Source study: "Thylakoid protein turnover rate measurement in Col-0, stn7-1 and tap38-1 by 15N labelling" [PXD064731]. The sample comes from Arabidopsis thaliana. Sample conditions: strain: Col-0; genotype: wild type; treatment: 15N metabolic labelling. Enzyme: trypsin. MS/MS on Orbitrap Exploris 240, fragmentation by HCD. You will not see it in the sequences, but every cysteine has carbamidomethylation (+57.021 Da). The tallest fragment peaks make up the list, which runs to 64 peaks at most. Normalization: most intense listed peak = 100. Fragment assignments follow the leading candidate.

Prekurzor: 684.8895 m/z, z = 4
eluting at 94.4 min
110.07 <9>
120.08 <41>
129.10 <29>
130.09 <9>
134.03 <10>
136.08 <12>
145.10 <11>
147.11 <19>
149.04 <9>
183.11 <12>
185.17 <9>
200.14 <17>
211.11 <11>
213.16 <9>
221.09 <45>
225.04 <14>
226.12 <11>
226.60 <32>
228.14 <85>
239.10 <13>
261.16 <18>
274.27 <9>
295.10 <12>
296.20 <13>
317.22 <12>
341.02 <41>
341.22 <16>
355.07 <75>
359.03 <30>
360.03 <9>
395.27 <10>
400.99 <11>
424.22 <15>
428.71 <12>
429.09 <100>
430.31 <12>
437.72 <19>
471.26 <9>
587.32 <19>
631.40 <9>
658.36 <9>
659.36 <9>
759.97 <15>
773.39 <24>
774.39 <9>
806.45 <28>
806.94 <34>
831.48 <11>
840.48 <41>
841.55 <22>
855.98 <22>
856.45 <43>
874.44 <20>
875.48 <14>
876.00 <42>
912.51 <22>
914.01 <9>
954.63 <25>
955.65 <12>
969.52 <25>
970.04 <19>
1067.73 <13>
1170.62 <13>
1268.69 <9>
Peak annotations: imm H at 110.07, imm F at 120.08, y1-H2O at 129.10, y1-NH3 at 130.09, y1 at 147.11, b3 at 226.12, y3 at 317.22, y4 at 430.31, b6 at 587.32, y13(2+) at 631.40, b7 at 658.36, y16(2+) at 759.97, b8 at 773.39, y17-NH3(2+) at 831.48, y9 at 841.55, b9 at 874.44, y10 at 954.63, y11 at 1067.73
Ranked matches:
- PAGFTLADTLACGTVGHIIGVGVVLGLK (confidence 90%)
Mods: only the fixed ones
Chemical formula: C124H206N32O35S
Mass error: +8.9 ppm
Matched intensity: 23%
Neutral mass: 2735.529 Da
Order not fixed by the main ion series: P1-G3, F4-L6, L10-C12, G13-V15, G16-H17, G20-V24, G26-L27